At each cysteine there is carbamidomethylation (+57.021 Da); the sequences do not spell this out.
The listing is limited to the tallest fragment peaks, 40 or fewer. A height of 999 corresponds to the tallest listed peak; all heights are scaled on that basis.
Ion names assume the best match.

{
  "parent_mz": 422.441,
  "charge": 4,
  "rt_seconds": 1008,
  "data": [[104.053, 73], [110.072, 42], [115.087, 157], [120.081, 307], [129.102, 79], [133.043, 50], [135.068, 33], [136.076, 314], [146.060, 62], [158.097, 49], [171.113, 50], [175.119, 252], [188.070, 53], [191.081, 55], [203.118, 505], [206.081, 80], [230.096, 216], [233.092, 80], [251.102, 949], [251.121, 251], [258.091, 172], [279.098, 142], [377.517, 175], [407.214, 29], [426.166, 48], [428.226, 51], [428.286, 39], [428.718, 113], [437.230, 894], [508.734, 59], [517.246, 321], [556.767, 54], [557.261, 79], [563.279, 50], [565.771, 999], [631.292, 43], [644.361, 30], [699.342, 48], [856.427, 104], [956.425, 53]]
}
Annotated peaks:
- y1, 175.119
- y5, 563.279
- y8++, 437.230
- y9++, 517.246
- y10++, 565.771
- y10+++, 377.517
- y11++, 631.292
- b2, 279.098
- b3, 426.166
- y8-NH3, 856.427
- y8-NH3++, 428.718
- y9-NH3++, 508.734
- y10-NH3++, 557.261
- a2, 251.102
- int(PC-CO), 230.096
- int(PC), 258.091
- imm M, 104.053
- imm H, 110.072
- imm F, 120.081
- imm C(cam), 133.043
- imm Y, 136.076
Likeliest peptide: DYFMPCPGRGHGHR (99%)
PTMs: only the fixed ones
Molecular formula: C72H103N25O19S2
Calculated monoisotopic mass: 1685.7303 Da
Backbone bonds with an ion: 7 of 13
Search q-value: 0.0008
Protein: Hemopexin (HPX, P02790)
Species: Homo sapiens
Precursor neutral mass: 1685.735 Da
Stretches of unproven order: D1-Y2, P7-R9, G10-H13

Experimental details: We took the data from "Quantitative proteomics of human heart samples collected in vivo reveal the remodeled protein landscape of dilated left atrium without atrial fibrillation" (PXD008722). Sample species: Homo sapiens. The digesting enzyme was trypsin. Note that the data were acquired on Q Exactive with HCD fragmentation.